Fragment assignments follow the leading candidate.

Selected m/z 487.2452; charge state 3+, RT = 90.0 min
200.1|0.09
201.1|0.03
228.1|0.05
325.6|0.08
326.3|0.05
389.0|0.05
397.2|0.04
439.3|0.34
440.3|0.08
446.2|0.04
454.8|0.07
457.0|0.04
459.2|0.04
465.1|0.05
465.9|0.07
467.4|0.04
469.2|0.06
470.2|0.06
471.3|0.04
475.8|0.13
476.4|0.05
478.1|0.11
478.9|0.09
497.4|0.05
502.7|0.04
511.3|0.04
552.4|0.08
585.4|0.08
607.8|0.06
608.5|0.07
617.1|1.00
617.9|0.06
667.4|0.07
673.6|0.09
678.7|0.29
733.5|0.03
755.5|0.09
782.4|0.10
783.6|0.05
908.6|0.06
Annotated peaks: a2 at 200.1, b2 at 228.1, y5-NH3++ or y5-H2O++ at 325.6, b6++ at 397.2, y3 at 439.3, y3 iso1 at 440.3, b7++ at 454.8, b8++ at 511.3, y4 at 552.4, y9++ at 617.1, y5 at 667.4, y10++ at 673.6, y6 at 782.4, y6 iso1 at 783.6, b7 at 908.6
Candidate: NIRFFDDIYEK
Reliability: 0.99
Chemical formula: C68H98N16O20 | Monoisotopic mass: 1458.7143 Da | Bonds covered: 6 of 10 | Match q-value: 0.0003 | Source protein: Uncharacterized protein YabN (yabN, P37556) | Protein's organism: Bacillus subtilis | Neutral mass: 1458.714 Da | Order taken from the database: R3-F5, Y9-K11

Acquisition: The biological source of the sample is Bacillus subtilis subsp. subtilis str. 168. The sample: strain: 168 trp+; material: cells; extract: Lys-C digest; method: LTQ Orbitrap Elite, CID. Fragmentation used: CID. Fragments were measured at unit resolution, so match them within 0.5 m/z.